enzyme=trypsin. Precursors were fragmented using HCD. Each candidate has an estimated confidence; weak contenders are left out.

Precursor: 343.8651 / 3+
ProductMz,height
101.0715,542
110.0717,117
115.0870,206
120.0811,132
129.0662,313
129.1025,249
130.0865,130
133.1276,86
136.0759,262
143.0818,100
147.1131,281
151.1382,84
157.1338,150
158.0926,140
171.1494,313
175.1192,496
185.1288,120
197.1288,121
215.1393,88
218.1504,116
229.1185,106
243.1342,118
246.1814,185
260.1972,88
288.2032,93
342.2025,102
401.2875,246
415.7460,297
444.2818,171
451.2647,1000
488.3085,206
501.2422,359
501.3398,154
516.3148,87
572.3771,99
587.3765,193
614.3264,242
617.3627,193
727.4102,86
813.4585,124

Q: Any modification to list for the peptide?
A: No modifications to list.

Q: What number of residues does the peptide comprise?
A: Number of residues: 10.

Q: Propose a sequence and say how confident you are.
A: {"GAAGRTDLLR": 0.99}

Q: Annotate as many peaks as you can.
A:
- a2, 101.0715
- int. AA-CO, 115.0870
- b2, 129.0662
- int. AA, 143.0818
- y1-NH3, 158.0926
- y1, 175.1192
- int. DL, 229.1185
- y2, 288.2032
- int. DLL, 342.2025
- y3, 401.2875
- y7++, 415.7460
- y8++, 451.2647
- y4, 516.3148
- y5, 617.3627
- y7-NH3, 813.4585

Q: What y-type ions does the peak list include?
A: y1, y2, y3, y4, y5, y7 and y8.